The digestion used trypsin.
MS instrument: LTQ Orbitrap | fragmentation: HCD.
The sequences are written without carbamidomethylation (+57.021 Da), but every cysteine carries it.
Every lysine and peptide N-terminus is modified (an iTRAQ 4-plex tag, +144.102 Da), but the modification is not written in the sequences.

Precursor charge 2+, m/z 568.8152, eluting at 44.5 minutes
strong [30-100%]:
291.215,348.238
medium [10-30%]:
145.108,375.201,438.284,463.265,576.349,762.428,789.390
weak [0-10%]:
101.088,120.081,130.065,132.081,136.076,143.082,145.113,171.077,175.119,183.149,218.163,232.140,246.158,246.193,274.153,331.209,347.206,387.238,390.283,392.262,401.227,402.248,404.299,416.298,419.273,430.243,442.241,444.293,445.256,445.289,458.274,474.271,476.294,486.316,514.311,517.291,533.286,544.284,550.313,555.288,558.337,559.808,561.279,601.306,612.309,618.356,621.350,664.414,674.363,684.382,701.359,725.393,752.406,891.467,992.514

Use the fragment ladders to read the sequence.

Precursor m/z = 568.8152, charge = 2+, neutral mass = 1135.616 Da.

y ladder from the C-terminus, baseline water + proton = 19.018:
y1 291.215: +272.197 = K(+144.10)
y2 348.238: +57.023 = G
y3 463.265: +115.027 = D
y4 576.349: +113.084 = L/I
y5 762.428: +186.079 = W
y6 891.467: +129.039 = E
Remaining mass between the last y ion and MH+: 245.16 = T with the terminal +144.10

b series, N-terminal residue first, counted from a proton (1.007):
b1 246.158: +245.151 = T with the terminal +144.10
b2 375.201: +129.043 = E
b3 561.279: +186.078 = W
b4 674.363: +113.084 = L/I
b5 789.390: +115.027 = D
Remaining mass between the last b ion and MH+ - H2O: 329.22 = a gap consistent with G + K(+144.10)

The match is TEWLDGK (calculated mass 1135.612 Da). These steps cannot tell L from I.

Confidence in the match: 99%
Annotation: 145.11 (cleaved tag), 218.16 (a1), 246.16 (b1), 291.22 (y1), 331.21 (y2-NH3), 347.21 (a2), 348.24 (y2), 375.20 (b2), 445.26 (y3-H2O), 463.27 (y3), 533.29 (a3), 558.34 (y4-H2O), 559.81 (prec-H2O^2), 561.28 (b3), 576.35 (y4), 674.36 (b4), 762.43 (y5), 789.39 (b5), 891.47 (y6)